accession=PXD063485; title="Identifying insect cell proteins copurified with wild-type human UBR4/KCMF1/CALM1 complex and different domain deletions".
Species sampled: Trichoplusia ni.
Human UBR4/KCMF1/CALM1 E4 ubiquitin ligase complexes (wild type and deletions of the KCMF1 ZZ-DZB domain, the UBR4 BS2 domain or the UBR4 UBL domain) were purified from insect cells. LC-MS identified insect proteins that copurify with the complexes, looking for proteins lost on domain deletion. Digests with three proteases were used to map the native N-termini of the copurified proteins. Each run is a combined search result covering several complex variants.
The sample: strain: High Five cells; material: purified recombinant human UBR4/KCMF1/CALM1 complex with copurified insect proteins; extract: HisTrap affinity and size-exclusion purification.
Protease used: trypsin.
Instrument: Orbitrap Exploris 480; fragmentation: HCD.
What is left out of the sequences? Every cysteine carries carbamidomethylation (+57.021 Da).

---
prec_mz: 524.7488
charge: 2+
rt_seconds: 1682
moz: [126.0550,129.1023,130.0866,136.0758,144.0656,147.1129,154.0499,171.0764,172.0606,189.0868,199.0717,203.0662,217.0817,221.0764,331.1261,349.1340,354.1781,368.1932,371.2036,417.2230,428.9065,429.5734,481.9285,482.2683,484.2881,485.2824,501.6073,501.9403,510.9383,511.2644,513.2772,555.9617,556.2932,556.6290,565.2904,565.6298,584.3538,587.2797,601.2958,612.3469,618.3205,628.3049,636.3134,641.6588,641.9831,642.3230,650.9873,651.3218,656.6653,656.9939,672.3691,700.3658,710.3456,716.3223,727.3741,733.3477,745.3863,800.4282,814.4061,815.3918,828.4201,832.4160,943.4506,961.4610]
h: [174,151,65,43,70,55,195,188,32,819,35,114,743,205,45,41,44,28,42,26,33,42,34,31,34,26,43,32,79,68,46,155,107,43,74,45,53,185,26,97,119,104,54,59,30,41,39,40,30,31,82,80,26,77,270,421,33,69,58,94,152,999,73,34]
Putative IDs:
1) SEVDRIQDS (0.99)
Modifications: none
Molecular formula: C41H69N13O19
Calculated mass: 1047.4833 Da
Share of listed intensity explained: 62%
Bonds covered: 8 of 8
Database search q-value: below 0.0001
Protein's organism: Trichoplusia ni
What each peak is: {"y2": 221.0764, "y3": 349.1340, "y5": 618.3205, "y6": 733.3477, "y7": 832.4160, "y8": 961.4610, "b2": 217.0817, "b5": 587.2797, "b6": 700.3658, "b7": 828.4201, "b8": 943.4506, "y2-H2O": 203.0662, "y3-H2O": 331.1261, "y5-NH3": 601.2958, "y6-NH3": 716.3223, "y7-H2O": 814.4061, "y7-NH3": 815.3918, "b2-H2O": 199.0717, "a2": 189.0868, "a6": 672.3691, "a7": 800.4282, "VDR internal": 371.2036, "VDRI internal": 484.2881, "DRIQ internal": 513.2772}